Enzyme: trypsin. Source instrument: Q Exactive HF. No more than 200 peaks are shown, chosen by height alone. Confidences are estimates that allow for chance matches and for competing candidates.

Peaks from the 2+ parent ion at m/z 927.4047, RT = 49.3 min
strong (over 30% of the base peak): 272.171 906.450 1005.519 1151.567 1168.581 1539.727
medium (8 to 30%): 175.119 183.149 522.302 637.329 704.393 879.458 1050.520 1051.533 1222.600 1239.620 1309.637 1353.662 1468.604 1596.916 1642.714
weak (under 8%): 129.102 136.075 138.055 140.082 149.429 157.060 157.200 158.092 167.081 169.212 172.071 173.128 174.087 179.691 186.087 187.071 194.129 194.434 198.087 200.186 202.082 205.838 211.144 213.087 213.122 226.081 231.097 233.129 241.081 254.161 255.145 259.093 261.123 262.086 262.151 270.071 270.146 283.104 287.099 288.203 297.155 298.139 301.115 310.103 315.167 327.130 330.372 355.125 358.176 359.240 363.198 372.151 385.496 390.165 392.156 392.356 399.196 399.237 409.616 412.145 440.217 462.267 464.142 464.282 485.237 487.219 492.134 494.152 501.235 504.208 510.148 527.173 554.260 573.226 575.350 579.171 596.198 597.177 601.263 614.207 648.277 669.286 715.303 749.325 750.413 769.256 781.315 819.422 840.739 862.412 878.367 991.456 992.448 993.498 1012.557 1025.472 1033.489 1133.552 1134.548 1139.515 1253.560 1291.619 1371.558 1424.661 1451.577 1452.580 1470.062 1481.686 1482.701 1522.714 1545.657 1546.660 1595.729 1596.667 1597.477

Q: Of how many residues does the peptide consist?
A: 17 residues.

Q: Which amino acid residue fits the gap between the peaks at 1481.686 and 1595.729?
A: Difference 114.043, in line with asparagine (N) (residue mass 114.043).

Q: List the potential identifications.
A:
- EENGDSATGNELDYALR (prob. 90%)

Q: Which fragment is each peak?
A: 136.075 Imm-Y, 158.092 y1-NH3, 175.119 y1, 231.097 a2, 241.081 b2-H2O, 259.093 b2, 283.104 ENG-H2O internal, 287.099 NGD internal, 288.203 y2, 301.115 ENG internal, 355.125 b3-H2O, 359.240 y3, 412.145 b4-H2O, 522.302 y4, 527.173 b5-H2O, 614.207 b6-H2O, 637.329 y5, 750.413 y6, 879.458 y7, 993.498 y8, 1033.489 y9-NH3, 1050.520 y9, 1133.552 y10-H2O, 1134.548 y10-H2O 13C, 1151.567 y10, 1222.600 y11, 1291.619 y12-H2O, 1309.637 y12, 1424.661 y13, 1481.686 y14, 1595.729 y15
Probable co-eluting peptide: NSIGENAYVSDEIVTSR (2+, m/z 927.45): 202.082 b2, 262.151 y2, 315.167 b3, 363.198 y3, 462.267 y4, 575.350 y5, 704.393 y6, 819.422 y7, 906.450 y8, 1005.519 y9, 1168.581 y10, 1239.620 y11, 1353.662 y12, 1482.701 y13, 1539.727 y14